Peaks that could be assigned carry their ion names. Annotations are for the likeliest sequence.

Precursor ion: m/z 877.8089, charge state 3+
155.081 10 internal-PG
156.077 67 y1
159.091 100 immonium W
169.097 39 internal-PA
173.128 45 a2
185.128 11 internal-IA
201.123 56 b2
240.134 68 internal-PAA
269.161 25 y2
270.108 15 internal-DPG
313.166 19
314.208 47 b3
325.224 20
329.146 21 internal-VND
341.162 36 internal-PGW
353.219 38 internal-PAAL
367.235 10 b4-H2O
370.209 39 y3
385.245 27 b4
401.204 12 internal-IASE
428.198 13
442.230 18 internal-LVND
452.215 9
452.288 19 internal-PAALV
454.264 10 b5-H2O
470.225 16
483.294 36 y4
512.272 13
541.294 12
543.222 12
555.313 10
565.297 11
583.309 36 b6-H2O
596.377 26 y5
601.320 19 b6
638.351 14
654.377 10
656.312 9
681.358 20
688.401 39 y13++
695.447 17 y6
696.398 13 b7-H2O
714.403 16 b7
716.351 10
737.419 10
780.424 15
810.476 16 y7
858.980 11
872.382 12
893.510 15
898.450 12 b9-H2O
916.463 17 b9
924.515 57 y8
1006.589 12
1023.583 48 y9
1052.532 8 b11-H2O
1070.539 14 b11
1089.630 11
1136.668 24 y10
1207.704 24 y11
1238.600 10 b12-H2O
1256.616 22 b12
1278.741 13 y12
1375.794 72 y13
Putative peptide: SIIASELSDPGWPAALVNDVLLTLH
Estimated probability: 99%
Close rivals: none
Mods: none | Chemical formula: C120H191N29O37 | Matched intensity: 82% | Bond coverage: 20 of 24 | Specificity: one end was not made by the enzyme | Residues the ladder does not order: S1-I2, S5-E6, S8-D9, P10-G11

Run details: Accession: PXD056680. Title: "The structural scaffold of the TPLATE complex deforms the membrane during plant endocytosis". The sample material stems from Arabidopsis thaliana. Proteins were subjected to digestion with trypsin.